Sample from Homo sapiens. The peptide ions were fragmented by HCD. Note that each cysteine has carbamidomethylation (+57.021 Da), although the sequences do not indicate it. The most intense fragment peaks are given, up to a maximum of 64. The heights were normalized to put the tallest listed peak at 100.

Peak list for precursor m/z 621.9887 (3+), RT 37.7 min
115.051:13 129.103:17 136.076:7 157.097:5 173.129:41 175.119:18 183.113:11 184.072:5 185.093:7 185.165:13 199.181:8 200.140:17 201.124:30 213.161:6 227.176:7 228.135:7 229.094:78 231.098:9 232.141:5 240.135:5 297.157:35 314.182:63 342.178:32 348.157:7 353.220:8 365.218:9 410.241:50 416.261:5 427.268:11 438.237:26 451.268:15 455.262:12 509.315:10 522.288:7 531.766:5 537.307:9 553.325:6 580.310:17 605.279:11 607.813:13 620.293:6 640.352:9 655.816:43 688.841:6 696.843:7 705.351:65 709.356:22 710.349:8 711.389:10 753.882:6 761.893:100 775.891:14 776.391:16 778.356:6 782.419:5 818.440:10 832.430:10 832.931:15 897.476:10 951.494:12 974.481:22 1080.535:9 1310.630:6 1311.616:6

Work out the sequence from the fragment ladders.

For the precursor at m/z 621.9887 in charge state 3+, the neutral mass is 1862.944 Da.

y-ion ladder, read starting at the C-terminus, from H2O plus a proton (19.018):
y1 175.119: +156.101 = R
y3 451.268: +276.149 = a gap that may be L/I + Y (this step gives no order)
y4 580.310: +129.042 = E
y5 709.356: +129.046 = E
y7 951.494: +242.138 = a gap that may be E + L/I, or K + N (this step gives no order)
y8 1080.535: +129.041 = E
y10 1310.630: +230.095 = a gap that may be E + T, or M + V (this step gives no order)
Intact peptide (MH+) less the final y ion: 553.32 = a gap that this step does not resolve

b-ion ladder, read starting at the N-terminus, from a single proton (1.007):
b(n) 115.051: +114.044 = possibly N, or G + G
b(n) 229.094: +114.043 = N
b(n) 342.178: +113.084 = L/I
b(n) 455.262: +113.084 = L/I

Given the precursor mass, the b ion at 455.262 and the y ion at 1310.630 break bonds that are 99.07 apart: V

Together the steps give [114.044 Da]NLLV[230.095 Da]E[242.138 Da]EE[276.149 Da]R, with each open stretch written as its mass. Leu and Ile weigh the same, so both are written L.

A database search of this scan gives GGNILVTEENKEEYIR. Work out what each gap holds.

- GG: calculated 114.043, observed 114.044
- TE: calculated 230.090, observed 230.095
- NK: calculated 242.138, observed 242.138
- YI: calculated 276.147, observed 276.149
Peptide mass: 1862.937 Da (calculated).

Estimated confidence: 99%
Assigned peaks: 761.893 = y12++ | 229.094 = b3 | 705.351 = y11++ | 314.182 = a4 | 655.816 = y10++ | 173.129 = internal VT-CO | 342.178 = b4 | 201.124 = internal VT | 438.237 = b5-NH3 | 709.356 = y5 | 175.119 = y1 | 200.140 = internal NI-CO | 580.310 = y4 | 451.268 = y3 | 115.051 = b2 | 185.165 = internal LV-CO | 455.262 = b5 | 951.494 = y7 | 183.113 = internal VT-H2O | 427.268 = a5 | 818.440 = y13++ | 1080.535 = y8 | 537.307 = b6-NH3 | 231.098 = internal TE | 199.181 = internal IL-CO | 228.135 = internal NI | 696.843 = y11-NH3++ | 227.176 = internal IL | 136.076 = imm Y | 1310.630 = y10 | 213.161 = internal LV | 531.766 = y8-H2O++